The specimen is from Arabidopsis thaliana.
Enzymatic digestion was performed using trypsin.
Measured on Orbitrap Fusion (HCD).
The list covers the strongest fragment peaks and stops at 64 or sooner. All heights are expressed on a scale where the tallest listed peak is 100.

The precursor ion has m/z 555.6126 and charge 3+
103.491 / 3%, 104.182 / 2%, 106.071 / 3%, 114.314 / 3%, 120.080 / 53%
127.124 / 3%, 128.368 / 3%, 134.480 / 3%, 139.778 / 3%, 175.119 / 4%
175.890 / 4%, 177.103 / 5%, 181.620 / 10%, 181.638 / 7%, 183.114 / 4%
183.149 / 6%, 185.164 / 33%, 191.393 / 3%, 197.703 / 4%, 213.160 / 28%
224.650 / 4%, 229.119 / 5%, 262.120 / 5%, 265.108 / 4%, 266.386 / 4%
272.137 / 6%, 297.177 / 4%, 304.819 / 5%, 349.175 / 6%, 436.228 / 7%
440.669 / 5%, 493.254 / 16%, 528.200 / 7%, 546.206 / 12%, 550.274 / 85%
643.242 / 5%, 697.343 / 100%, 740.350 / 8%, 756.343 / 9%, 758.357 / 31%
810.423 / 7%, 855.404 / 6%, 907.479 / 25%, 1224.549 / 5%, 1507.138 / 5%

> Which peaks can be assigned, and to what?
imm. F 120.08, y1 175.12, a2 185.16, b2 213.16, int LD 229.12, int FN 262.12, y2-NH3 272.14, y6++ 349.18, y3 436.23, y4 493.25, y5 550.27, y6 697.34, b7-H2O 740.35, b7 758.36, y7 810.42, b8 855.40, y8 907.48

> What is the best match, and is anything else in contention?
IVLDSDDPLFGGFNR
Estimated probability: 99%